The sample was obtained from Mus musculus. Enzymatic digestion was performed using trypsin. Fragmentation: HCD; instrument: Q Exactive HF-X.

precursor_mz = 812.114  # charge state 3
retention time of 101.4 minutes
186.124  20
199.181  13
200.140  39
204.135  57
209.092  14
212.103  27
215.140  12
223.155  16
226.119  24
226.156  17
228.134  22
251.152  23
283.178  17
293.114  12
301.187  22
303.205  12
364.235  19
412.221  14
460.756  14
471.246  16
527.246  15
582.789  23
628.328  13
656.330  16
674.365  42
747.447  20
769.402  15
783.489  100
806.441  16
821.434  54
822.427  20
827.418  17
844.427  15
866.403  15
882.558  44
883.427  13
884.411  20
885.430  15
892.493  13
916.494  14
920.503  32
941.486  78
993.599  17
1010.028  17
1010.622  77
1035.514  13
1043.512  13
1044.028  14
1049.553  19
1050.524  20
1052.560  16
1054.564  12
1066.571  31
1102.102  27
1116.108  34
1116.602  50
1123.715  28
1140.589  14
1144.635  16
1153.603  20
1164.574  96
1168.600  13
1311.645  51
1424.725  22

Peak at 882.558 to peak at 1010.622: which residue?
Taking the difference yields 128.064, in agreement with glutamine (Q), residue mass 128.059.

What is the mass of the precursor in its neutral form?
Neutral mass = 3 × (m/z − 1.00728) = 2433.320 Da.

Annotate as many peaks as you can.
204.14 (y2 +GK); 303.21 (y3 +V); 783.49 (y7); 882.56 (y8 +V); 1010.62 (y9 +Q); 1123.72 (y10 +I); 674.37 (b6); 821.43 (b7 +F); 920.50 (b8 +V); 460.76 (b8 2+); 1049.55 (b9 +E); 1164.57 (b10 +D); 582.79 (b10 2+); 1311.65 (b11 +F); 656.33 (b11 2+); 1424.73 (b12 +I); 1010.03 (b17 2+); 1066.57 (b18 2+ +L); 1116.11 (b19 2+ +V); 186.12 (y2-H2O); 993.60 (y9-NH3); 806.44 (parent-NH3 3+); 200.14 (internal QV-CO); 228.13 (internal QV); 1116.60 (b19 2+ iso1)

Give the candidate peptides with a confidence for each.
ARGFLEFVEDFIQVPRNLVGK, high

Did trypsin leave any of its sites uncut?
It contains 2, located after R2 and R16.

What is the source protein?
RNA-binding protein FXR1 (Fxr1, Q61584), residues 275 to 295.